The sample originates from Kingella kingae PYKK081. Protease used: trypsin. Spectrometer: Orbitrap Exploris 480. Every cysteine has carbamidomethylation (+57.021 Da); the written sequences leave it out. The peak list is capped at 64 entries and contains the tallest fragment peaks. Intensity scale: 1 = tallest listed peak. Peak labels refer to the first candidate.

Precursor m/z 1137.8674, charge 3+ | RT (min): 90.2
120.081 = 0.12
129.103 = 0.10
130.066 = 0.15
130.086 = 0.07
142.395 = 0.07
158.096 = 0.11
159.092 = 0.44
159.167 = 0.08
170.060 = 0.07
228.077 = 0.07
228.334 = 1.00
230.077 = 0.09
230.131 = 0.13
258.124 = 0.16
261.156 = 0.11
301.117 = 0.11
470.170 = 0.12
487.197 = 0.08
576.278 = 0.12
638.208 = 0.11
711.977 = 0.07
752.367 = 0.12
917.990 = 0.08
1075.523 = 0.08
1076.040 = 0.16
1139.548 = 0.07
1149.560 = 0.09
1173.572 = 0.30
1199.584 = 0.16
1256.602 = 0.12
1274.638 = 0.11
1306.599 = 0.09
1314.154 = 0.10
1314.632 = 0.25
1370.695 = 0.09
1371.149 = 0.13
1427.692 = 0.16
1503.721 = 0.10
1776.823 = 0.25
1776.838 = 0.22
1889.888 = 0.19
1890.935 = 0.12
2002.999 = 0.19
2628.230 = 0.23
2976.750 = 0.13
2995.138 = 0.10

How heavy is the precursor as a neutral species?
3410.580 Da = 3 × (m/z − 1.00728).

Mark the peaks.
y_2+ = 261.156, y_4+ = 576.278, y_9+ = 1173.572, y_10+ = 1274.638, y_12+ = 1503.721, y_12++ = 752.367, y_15+ = 1776.823, y_16+ = 1889.888, y_17+ = 2002.999, y_18++ = 1075.523, y_20++ = 1199.584, y_21++ = 1256.602, y_24++ = 1427.692, b_2+ = 258.124, b_4+ = 487.197, y_1-H2O+ = 129.103, y_1-NH3+ = 130.086, b_4-NH3+ = 470.170, a_2+ = 230.131, internal ND = 230.077, internal AND = 301.117, immonium F = 120.081, immonium W = 159.092

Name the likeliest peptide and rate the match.
WANDANLDNTFFLLSADTQTPQRTDEWNK
Match probability: 98%

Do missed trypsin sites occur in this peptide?
Yes; the enzyme missed 1, after R23.

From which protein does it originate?
PilC1 (pilC1, B6SE66), residues 578 to 606.